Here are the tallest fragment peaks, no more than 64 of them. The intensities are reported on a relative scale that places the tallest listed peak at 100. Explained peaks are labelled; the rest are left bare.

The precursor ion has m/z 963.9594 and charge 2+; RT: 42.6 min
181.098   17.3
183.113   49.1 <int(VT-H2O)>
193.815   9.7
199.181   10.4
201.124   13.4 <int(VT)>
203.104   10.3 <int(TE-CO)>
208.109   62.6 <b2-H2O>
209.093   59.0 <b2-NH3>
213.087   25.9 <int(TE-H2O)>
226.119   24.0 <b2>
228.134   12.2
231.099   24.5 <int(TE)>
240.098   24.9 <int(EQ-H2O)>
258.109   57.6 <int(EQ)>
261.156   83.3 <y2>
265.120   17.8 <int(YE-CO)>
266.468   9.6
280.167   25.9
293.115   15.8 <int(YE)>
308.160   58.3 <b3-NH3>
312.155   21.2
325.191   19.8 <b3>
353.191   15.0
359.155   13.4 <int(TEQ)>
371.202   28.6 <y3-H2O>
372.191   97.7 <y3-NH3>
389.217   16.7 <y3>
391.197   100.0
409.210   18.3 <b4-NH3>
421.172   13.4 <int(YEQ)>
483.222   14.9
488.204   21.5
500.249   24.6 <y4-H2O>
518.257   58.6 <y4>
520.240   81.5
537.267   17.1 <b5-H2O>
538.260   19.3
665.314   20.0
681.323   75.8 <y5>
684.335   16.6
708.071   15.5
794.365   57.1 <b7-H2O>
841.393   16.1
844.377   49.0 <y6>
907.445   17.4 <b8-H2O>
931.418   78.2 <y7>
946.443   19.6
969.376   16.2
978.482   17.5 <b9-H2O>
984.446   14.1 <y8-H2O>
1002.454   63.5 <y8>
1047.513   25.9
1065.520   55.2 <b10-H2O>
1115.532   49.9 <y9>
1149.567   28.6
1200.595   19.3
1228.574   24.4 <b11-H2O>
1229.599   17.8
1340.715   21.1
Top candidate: QPVTEQEIASYYEQNK (99%)
Chemical formula: C84H127N21O31; Theoretical neutral mass: 1925.9007 Da; Error: +1.8 ppm; Matched intensity: 70%; Bond coverage: 10 of 15; Neutral mass: 1925.904 Da; Residues the ladder does not order: Q1-P2, T4-E7, N15-K16

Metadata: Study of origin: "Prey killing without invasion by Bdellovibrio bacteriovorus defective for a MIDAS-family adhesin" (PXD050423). The sample: organism: Escherichia coli prey with Bdellovibrio bacteriovorus predator; strain: B. bacteriovorus HD100 Δbd0875 on E. coli S17-1; material: empty bdelloplasts enriched by Percoll gradient; genotype: predator deletion of bd0875 (MIDAS adhesin). The proteins underwent trypsin digestion. The peptide ions were fragmented by HCD; the mass spectrometer was Q Exactive.